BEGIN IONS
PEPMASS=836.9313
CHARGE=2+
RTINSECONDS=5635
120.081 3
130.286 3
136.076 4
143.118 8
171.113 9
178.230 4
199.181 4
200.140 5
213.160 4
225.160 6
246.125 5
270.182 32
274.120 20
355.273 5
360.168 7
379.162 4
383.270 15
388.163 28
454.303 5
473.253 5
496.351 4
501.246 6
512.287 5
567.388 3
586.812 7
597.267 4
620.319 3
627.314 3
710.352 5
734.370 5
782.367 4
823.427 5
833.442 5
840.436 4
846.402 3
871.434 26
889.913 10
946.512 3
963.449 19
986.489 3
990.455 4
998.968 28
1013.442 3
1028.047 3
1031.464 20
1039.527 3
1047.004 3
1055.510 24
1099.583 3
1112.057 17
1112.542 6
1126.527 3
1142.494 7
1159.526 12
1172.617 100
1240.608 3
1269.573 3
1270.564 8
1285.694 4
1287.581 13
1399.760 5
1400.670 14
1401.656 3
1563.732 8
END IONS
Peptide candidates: {"SWNIPELVNMGVWK": "99%"}
Molecular formula: C78H117N19O20S; Observed mass: 1671.848 Da; Cleavage: one end was not made by the enzyme; Order not shown by the fragments: S1-W2, P5-E6, M10-K14
Annotated peaks: {"246.125": "a2", "274.120": "b2", "360.168": "a3", "388.163": "b3", "473.253": "a4", "501.246": "b4", "586.812": "y10++", "620.319": "y5", "734.370": "y6", "833.442": "y7", "840.436": "b7", "946.512": "y8", "1172.617": "y10", "1285.694": "y11", "1399.760": "y12"}

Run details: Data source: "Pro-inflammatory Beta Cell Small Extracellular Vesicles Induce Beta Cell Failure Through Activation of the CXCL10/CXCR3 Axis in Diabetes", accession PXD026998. Sample origin: Mus musculus. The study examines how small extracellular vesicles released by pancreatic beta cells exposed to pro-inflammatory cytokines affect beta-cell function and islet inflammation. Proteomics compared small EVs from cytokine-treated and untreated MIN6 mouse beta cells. The sample: strain: MIN6; material: small extracellular vesicles from beta cells; treatment: pro-inflammatory cytokines. Enzyme used for proteolysis: trypsin. Spectra were recorded on Orbitrap Fusion Lumos using HCD fragmentation.